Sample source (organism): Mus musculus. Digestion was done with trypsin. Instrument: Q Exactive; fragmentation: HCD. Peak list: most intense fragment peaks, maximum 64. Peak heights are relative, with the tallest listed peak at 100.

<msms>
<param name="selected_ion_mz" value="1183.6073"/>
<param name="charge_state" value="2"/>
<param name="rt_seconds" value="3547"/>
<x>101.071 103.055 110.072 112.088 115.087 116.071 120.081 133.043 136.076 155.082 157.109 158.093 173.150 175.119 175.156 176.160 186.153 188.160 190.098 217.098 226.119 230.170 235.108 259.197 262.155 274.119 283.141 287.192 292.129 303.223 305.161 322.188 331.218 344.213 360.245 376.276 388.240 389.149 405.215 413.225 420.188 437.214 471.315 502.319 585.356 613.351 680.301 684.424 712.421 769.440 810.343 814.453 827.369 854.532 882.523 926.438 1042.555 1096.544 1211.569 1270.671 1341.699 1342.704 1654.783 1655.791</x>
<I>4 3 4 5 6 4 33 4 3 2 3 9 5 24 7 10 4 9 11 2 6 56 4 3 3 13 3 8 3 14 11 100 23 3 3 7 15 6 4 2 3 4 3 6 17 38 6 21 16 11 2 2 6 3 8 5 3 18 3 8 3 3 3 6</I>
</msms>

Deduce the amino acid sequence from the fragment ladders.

Given a precursor m/z of 1183.6073 and a charge of 2+, the neutral mass equals 2365.200 Da.

Take water plus a proton (19.018) as the start and read the y series from the C-terminus:
y1 175.119: +156.101 = R
y2 322.188: +147.069 = F
y3 437.214: +115.026 = D
y? 680.301: +243.087 = tentatively D + Q, or E + N, or G + W, order unknown
y? 827.369: +147.068 = F
y? 926.438: +99.069 = V
y? 1096.544: +170.106 = tentatively A + V, or G + L/I, order unknown
y? 1211.569: +115.025 = D
y? 1654.783: +443.214 = an unresolved gap
The last y ion falls 711.42 short of MH+, which corresponds to an unresolved gap

b ladder (N-terminus first), start = proton (1.007):
b1 331.218: +330.211 = T with the terminal +229.16
b2 388.240: +57.022 = G
b4 613.351: +225.111 = tentatively P + Q, order unknown
b5 712.421: +99.070 = V
b6 769.440: +57.019 = G
b7 882.523: +113.083 = L/I
b8 1042.555: +160.032 = C(+57.02)
b10 1270.671: +228.116 = tentatively D + L/I, or E + V, order unknown
b11 1341.699: +71.028 = A

Joining the ladders at b 1042.555 and y 1211.569: 113.09 = L/I
Joining the ladders at b 1341.699 and y 926.438: 99.08 = V

That gives [TMT6plex]-TG[gap 225.111]VGLC[Carbamidomethyl]LDAVVF[gap 243.087]DFR; these steps do not settle the rest. Any L could be I.

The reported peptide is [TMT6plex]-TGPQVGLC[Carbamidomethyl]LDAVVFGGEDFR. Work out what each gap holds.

The gap of 225.111 is PQ, calculated 225.111.
The gap of 243.087 is GGE, calculated 243.086.
Total: 2365.194 Da calculated, 2365.200 Da from the precursor.

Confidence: secure
Assignments: y1 175.119 | y2 322.188 | y3 437.214 | y6 680.301 | y7 827.369 | y8 926.438 | y10 1096.544 | y11 1211.569 | y15 1654.783 | b1 331.218 | b2 388.240 | b4 613.351 | b5 712.421 | b6 769.440 | b7 882.523 | b8 1042.555 | b10 1270.671 | b11 1341.699 | y1-18 157.109 | y1-17 158.093 | y2-17 305.161 | y3-17 420.188 | y7-17 810.343 | a1 303.223 | a2 360.245 | a4 585.356 | a5 684.424 | a7 854.532 | internal GP 155.082 | internal PQ 226.119 | internal GPQ 283.141 | internal C[Carbamidomethyl]LD 389.149 | Imm-Q 101.071 | Imm-R-17 112.088 | Imm-F 120.081 | Imm-C(cam) 133.043 | cleaved tag 230.170 | b11+i 1342.704 | y15+i 1655.791